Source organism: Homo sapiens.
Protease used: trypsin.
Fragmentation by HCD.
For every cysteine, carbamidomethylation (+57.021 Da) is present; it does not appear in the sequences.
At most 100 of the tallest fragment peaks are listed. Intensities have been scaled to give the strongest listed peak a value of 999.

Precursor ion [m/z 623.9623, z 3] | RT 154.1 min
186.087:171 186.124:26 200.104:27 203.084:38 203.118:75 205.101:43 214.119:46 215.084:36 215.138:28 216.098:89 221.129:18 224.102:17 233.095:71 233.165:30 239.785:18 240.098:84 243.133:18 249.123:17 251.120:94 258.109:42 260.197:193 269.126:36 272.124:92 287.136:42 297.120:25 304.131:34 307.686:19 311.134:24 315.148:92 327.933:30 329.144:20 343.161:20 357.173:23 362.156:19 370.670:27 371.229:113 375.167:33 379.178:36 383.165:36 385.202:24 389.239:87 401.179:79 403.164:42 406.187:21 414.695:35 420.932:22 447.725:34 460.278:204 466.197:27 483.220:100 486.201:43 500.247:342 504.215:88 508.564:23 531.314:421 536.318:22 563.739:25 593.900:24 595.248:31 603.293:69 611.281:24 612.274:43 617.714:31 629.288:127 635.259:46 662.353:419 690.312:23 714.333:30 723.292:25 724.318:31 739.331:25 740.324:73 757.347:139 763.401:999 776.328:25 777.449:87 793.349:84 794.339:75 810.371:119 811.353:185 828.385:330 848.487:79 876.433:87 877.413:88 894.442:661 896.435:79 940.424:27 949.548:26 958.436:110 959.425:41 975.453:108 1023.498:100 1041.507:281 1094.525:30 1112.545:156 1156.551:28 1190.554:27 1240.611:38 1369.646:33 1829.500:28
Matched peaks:
- y2+ +IK, 260.197
- y3+ +E, 389.239
- y4+ +A, 460.278
- y5+ +A, 531.314
- y6+ +M, 662.353
- y7+ +T, 763.401
- y8+ +M, 894.442
- y8++, 447.725
- y9+ +F, 1041.507
- y10+ +A, 1112.545
- y11+ +Q, 1240.611
- y12+ +E, 1369.646
- b2+ +NA, 186.087
- b3+ +T, 287.136
- b4+ +N, 401.179
- b5+ +V, 500.247
- b6+ +E, 629.288
- b7+ +Q, 757.347
- b8+ +A, 828.385
- b9+ +F, 975.453
- y3-H2O+, 371.229
- y8-H2O+, 876.433
- y8-NH3+, 877.413
- y9-H2O+, 1023.498
- b3-H2O+, 269.126
- b4-H2O+, 383.165
- b5-NH3+, 483.220
- b6-H2O+, 611.281
- b7-H2O+, 739.331
- b7-NH3+, 740.324
- b8-H2O+, 810.371
- b8-NH3+, 811.353
- b9-NH3+, 958.436
- int. NV-CO, 186.124
- int. QA, 200.104
- int. MA, 203.084
- int. MT-CO, 205.101
- int. NV, 214.119
- int. MT-H2O, 215.084
- int. EI-CO, 215.138
- int. TN, 216.098
- int. MT, 233.095
- int. EQ-H2O, 240.098
- int. EI, 243.133
- int. EQ, 258.109
- int. AAE, 272.124
- int. TMA, 304.131
- int. EQA-H2O, 311.134
- int. EQA, 329.144
- int. NVE, 343.161
- int. TMAA, 375.167
- int. MAAE, 403.164
Candidate: NATNVEQAFMTMAAEIK with an M+1 precursor
Estimated probability: 0.90
Chemical formula: C79H129N21O27S2 | Calculated monoisotopic mass: 1867.8808 Da | Cleavages seen: 14 of 16 | Neutral mass: 1868.865 Da (M+1 peak)